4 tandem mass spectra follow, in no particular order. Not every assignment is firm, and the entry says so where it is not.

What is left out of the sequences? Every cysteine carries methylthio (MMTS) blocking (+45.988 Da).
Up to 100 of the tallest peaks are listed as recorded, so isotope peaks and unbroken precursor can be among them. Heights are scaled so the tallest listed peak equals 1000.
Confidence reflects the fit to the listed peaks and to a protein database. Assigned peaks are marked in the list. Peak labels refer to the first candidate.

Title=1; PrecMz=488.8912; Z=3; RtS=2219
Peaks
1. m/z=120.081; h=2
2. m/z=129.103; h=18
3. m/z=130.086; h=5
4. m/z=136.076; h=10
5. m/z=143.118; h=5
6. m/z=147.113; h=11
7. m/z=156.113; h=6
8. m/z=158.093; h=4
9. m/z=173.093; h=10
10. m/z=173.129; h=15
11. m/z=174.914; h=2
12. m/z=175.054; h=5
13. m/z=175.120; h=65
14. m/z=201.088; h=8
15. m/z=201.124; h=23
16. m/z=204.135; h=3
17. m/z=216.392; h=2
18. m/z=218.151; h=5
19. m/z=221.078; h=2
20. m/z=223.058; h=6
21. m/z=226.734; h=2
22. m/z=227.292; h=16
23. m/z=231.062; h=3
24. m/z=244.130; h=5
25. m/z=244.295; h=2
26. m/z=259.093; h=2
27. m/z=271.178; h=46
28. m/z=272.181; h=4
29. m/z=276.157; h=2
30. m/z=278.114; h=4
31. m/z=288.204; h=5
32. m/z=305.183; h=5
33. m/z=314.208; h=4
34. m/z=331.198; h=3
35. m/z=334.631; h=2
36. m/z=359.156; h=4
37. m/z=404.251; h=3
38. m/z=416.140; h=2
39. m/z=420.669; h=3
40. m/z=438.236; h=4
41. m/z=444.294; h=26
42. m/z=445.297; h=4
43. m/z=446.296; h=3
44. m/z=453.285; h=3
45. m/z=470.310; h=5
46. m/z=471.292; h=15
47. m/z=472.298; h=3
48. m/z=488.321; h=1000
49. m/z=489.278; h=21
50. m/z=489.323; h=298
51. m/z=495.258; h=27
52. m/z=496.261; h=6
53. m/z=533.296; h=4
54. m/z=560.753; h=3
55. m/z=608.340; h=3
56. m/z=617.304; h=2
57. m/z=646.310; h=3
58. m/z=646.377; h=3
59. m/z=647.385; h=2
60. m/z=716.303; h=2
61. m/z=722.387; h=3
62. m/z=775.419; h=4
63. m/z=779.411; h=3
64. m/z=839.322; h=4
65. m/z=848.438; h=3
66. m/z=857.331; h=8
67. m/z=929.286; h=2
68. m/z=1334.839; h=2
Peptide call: unidentified
Observed mass: 1463.652 Da

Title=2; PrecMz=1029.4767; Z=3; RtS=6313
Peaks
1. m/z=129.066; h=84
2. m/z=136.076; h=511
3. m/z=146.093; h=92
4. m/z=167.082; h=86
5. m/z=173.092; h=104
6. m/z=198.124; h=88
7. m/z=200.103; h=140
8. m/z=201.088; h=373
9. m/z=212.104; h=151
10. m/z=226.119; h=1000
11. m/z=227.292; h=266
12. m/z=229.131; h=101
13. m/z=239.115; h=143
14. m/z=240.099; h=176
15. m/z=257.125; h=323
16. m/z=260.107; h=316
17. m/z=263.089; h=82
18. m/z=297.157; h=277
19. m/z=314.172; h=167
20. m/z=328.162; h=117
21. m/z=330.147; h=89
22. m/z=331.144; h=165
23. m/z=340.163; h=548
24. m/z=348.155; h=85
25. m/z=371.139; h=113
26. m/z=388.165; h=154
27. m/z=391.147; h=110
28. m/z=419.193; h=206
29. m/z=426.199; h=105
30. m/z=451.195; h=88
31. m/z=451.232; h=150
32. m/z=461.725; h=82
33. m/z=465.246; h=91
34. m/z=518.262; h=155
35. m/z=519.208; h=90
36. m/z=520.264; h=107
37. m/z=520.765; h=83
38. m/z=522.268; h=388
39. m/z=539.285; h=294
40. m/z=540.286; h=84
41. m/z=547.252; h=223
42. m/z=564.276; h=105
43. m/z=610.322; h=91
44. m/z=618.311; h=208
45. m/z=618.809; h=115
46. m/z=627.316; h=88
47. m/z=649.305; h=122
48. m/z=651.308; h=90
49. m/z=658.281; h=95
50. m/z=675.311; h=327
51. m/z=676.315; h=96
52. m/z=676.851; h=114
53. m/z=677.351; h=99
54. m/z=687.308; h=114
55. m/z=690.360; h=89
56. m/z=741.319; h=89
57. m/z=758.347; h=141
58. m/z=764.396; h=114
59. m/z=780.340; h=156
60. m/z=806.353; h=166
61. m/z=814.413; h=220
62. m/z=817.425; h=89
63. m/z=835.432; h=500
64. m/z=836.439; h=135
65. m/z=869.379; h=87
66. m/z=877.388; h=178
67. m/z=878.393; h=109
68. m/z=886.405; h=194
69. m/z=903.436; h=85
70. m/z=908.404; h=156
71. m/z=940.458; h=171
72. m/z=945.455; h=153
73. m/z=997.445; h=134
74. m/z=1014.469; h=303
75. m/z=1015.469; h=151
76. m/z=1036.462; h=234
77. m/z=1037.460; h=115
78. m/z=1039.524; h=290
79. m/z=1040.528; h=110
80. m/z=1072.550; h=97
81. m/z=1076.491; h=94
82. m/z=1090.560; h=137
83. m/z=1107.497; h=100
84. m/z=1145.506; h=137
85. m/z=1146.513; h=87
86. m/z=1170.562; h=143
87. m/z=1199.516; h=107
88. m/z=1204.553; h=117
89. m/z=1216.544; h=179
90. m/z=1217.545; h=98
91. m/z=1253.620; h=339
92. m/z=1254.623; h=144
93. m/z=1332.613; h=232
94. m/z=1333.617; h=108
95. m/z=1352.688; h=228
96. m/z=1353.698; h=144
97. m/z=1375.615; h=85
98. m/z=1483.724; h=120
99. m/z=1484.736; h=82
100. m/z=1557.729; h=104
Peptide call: no peptide assigned
Observed mass: 3085.408 Da

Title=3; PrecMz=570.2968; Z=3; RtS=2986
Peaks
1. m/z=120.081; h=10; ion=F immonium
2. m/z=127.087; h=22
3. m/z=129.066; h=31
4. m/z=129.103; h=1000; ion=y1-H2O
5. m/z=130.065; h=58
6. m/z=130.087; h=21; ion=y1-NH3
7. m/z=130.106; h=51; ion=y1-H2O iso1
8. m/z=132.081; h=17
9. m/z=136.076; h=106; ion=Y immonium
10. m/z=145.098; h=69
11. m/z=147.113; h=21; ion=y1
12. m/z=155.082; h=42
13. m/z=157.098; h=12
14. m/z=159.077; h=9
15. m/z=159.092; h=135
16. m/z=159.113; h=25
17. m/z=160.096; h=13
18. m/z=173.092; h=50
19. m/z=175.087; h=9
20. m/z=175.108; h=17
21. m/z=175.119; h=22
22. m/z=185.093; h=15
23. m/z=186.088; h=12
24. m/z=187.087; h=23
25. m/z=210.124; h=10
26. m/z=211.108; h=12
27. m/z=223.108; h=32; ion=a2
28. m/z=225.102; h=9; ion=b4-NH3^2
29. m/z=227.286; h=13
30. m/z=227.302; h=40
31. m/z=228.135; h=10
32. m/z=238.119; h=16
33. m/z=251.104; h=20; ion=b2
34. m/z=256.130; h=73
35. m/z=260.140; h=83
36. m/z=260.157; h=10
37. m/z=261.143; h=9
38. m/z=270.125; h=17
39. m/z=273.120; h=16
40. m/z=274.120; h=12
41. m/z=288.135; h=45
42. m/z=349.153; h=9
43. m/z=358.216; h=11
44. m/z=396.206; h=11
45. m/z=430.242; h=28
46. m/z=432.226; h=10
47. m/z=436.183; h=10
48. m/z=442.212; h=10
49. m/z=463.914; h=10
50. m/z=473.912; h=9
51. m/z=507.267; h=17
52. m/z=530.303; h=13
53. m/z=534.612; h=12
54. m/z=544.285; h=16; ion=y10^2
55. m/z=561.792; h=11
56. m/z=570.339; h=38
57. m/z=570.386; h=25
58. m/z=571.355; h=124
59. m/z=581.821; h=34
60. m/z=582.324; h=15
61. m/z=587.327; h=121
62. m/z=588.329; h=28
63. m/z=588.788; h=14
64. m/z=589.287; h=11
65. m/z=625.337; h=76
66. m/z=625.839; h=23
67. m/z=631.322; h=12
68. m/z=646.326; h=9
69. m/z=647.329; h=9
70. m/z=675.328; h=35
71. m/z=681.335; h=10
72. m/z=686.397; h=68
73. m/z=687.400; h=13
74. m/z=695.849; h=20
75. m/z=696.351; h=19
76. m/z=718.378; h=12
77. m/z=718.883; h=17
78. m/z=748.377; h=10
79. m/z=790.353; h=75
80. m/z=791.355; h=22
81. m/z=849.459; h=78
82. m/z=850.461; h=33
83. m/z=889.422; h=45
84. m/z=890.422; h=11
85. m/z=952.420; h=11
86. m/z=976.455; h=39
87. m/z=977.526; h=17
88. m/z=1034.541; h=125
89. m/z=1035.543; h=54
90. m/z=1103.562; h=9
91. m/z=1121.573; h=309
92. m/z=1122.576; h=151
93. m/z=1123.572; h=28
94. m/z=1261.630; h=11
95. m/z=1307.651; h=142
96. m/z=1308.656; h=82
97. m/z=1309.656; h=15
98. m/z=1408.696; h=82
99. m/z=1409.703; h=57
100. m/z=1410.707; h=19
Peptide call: SYKSRFPTGNLSHSK
Match confidence: 0.15
Other possibilities: KADSINVSEFVAETAK 0.15
The fragments do not clearly separate these candidates.
Observed mass: 1707.869 Da

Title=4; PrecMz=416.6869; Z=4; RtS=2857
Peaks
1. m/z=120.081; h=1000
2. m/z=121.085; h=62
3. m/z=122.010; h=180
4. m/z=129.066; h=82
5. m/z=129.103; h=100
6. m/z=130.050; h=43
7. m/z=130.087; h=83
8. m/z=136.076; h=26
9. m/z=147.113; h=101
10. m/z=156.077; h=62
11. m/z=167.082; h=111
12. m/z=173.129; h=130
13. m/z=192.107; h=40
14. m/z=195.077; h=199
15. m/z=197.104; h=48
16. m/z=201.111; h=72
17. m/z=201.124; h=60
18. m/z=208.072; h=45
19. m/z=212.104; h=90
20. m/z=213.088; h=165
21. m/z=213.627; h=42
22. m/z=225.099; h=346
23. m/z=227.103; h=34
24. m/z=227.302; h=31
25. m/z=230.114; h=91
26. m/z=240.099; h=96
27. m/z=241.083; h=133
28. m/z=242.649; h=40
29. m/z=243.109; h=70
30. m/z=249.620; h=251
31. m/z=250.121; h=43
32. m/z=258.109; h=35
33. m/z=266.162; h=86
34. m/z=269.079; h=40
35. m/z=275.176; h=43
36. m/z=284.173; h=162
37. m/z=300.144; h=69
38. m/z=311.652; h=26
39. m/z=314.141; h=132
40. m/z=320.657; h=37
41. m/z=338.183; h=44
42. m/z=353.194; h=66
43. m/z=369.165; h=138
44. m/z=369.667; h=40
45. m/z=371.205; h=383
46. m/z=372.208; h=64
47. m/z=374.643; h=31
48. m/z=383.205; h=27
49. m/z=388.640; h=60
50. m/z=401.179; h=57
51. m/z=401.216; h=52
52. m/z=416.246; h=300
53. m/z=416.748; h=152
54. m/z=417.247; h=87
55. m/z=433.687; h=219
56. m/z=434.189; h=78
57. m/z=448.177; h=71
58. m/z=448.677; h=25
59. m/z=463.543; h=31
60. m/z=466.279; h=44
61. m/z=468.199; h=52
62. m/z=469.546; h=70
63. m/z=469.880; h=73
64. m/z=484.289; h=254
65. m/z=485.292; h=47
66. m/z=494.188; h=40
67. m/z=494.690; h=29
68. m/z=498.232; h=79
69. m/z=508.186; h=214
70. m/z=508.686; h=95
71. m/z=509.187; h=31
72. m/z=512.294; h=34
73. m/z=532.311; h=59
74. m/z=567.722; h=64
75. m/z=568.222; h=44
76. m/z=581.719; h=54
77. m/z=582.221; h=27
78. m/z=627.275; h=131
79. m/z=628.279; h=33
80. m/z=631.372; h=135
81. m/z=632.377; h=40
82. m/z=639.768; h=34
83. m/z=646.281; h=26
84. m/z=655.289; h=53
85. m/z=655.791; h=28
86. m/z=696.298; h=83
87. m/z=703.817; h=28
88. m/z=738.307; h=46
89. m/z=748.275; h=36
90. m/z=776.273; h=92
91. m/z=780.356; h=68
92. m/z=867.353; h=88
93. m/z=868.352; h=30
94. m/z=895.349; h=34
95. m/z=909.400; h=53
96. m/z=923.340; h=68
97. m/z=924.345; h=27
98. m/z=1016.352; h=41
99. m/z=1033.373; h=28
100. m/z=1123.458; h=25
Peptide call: none found
Observed mass: 1662.718 Da

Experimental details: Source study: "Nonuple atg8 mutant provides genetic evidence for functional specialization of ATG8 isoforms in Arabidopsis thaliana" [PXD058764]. The sample analysed here came from Arabidopsis thaliana. The sample: strain: Col-0; material: seedlings, 7-day-old; extract: streptavidin pull-down of biotinylated proteins, on-bead trypsin digest. Enzyme used for proteolysis: trypsin. Recorded with HCD fragmentation (instrument: Orbitrap Exploris 480).